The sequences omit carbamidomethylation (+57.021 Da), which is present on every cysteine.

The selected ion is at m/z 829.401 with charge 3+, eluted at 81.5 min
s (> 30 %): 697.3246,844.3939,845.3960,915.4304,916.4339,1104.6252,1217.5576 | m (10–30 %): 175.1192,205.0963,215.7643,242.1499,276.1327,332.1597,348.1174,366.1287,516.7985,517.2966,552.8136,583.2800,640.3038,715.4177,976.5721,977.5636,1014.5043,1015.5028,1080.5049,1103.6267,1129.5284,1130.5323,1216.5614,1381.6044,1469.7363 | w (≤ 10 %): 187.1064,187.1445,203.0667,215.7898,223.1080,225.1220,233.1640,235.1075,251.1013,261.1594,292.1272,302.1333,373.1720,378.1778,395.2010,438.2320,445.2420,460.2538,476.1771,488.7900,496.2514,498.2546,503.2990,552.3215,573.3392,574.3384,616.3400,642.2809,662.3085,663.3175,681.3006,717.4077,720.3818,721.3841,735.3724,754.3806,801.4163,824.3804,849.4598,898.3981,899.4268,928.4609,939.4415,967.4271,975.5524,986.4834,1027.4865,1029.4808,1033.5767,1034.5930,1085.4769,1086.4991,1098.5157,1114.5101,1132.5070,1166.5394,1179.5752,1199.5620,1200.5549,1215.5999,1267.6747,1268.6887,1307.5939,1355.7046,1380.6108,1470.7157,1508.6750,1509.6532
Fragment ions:
ion	m/z
b2-NH3	225.1220
b2	242.1499
y3	438.2320
y6	824.3804
b7-NH3	898.3981
b7	915.4304
y7	967.4271
b8	1029.4808
y8	1080.5049
y17-NH3 2+	1114.5101
y9	1179.5752
b10	1307.5939
Sequence: LQQFFNHNMFVLE[+14.0157]QEEYQK - 30%
Observed mass: 2485.181 Da

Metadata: The peptides result from digestion with trypsin. Fragmentation by HCD; spectra measured on Q Exactive HF-X.